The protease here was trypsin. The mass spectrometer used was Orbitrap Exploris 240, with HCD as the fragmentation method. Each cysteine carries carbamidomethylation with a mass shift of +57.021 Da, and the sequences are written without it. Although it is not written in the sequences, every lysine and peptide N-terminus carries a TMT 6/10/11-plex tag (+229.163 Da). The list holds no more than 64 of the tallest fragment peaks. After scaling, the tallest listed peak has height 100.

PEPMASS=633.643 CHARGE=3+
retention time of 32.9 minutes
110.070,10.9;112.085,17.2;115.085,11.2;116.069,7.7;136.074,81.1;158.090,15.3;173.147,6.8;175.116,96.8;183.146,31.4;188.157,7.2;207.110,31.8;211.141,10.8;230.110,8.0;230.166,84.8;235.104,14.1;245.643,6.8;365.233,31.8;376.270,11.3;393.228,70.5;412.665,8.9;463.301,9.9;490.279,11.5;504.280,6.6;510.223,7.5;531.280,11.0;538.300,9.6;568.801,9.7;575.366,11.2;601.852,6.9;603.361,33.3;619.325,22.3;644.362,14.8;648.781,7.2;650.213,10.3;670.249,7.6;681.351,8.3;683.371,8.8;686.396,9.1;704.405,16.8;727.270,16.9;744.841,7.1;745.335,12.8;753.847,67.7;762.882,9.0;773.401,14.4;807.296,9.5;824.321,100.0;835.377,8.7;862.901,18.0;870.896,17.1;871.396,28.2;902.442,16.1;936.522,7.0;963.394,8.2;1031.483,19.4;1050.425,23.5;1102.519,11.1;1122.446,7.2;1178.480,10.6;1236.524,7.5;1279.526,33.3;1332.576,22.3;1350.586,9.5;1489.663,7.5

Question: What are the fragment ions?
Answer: 824.321 -> y7; 175.116 -> y1; 230.166 -> tag ion; 136.074 -> Imm-Y; 393.228 -> b1; 753.847 -> y13 2+; 603.361 -> b3; 1279.526 -> y11-NH3; 365.233 -> a1; 183.146 -> int(PI-CO); 1050.425 -> y9-NH3; 862.901 -> b13 2+; 112.085 -> Imm-R-NH3; 727.270 -> y6; 704.405 -> b4; 158.090 -> y1-NH3; 745.335 -> y13-NH3 2+; 490.279 -> b2; 575.366 -> a3; 211.141 -> int(PI); 1178.480 -> y10-NH3; 650.213 -> int(PGCYGD); 538.300 -> b7 2+; 807.296 -> y7-NH3; 686.396 -> b4-H2O; 412.665 -> y7 2+; 683.371 -> int(PITQSR); 963.394 -> y8-NH3; 230.110 -> int(TQ); 670.249 -> y5; 510.223 -> y4; 1489.663 -> y13-NH3; 648.781 -> y11 2+; 744.841 -> y13-H2O 2+

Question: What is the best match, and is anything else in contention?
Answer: YPITQSRPGCYGDR - 99%

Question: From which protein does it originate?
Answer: Neurocan core protein (Ncan, P55066), residues 217 to 230.

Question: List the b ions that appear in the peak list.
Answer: b1, b2, b3, b4, b7 and b13.